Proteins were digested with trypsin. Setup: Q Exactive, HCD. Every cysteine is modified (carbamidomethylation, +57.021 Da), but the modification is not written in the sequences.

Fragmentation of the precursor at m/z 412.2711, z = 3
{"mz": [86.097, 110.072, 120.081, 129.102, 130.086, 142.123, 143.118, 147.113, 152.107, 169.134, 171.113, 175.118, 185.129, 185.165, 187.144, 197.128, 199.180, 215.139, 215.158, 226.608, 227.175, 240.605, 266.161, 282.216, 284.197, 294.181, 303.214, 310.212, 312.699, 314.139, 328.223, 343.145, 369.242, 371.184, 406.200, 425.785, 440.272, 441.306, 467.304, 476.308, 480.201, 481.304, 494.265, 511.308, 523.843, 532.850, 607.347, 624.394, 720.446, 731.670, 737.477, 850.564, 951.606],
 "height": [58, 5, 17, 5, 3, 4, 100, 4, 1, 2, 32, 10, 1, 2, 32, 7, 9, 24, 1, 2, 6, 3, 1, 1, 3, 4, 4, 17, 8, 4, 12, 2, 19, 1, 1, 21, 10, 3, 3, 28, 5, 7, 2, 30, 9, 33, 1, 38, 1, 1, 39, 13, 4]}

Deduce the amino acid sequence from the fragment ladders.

Precursor: m/z 412.2711; charge: 3+; neutral mass: 1233.791 Da.

y ladder, starting at 19.018 for water plus a proton, read from the C-terminus:
y1 175.118: +156.100 = R
y2 303.214: +128.096 = K
y3 440.272: +137.058 = H
y4 511.308: +71.036 = A
y5 624.394: +113.086 = L/I
y6 737.477: +113.083 = L/I
y7 850.564: +113.087 = L/I
y8 951.606: +101.042 = T
From the end of the y ladder to the whole peptide (MH+): 283.19 = residues left unassigned

b ions, from the N-terminus, starting at a proton (1.007):
b2 171.113: +170.106 = tentatively A + V, or G + L/I, order unknown
b3 284.197: +113.084 = L/I

What the steps support is {170.106}LTLLLAHKR; they leave the rest open. Each L may be isoleucine.

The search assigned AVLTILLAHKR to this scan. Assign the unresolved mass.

- AV: calculated 170.106, observed 170.106
Calculated mass 1233.792 Da; observed 1233.791 Da.

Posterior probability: 99%
Peak labels: 175.118 is y1, 303.214 is y2, 440.272 is y3, 511.308 is y4, 624.394 is y5, 312.699 is y5++, 737.477 is y6, 369.242 is y6++, 850.564 is y7, 425.785 is y7++, 951.606 is y8, 476.308 is y8++, 532.850 is y9++, 171.113 is b2, 284.197 is b3, 720.446 is y6-NH3, 467.304 is y8-H2O++, 523.843 is y9-H2O++, 143.118 is a2, 185.129 is internal LA, 187.144 is internal LT-CO, 197.128 is internal LT-H2O, 199.180 is internal IL-CO, 215.139 is internal LT, 227.175 is internal IL, 266.161 is internal HK, 310.212 is internal LTI-H2O, 328.223 is internal LTI, 441.306 is internal LTIL, 86.097 is Imm-L/I, 110.072 is Imm-H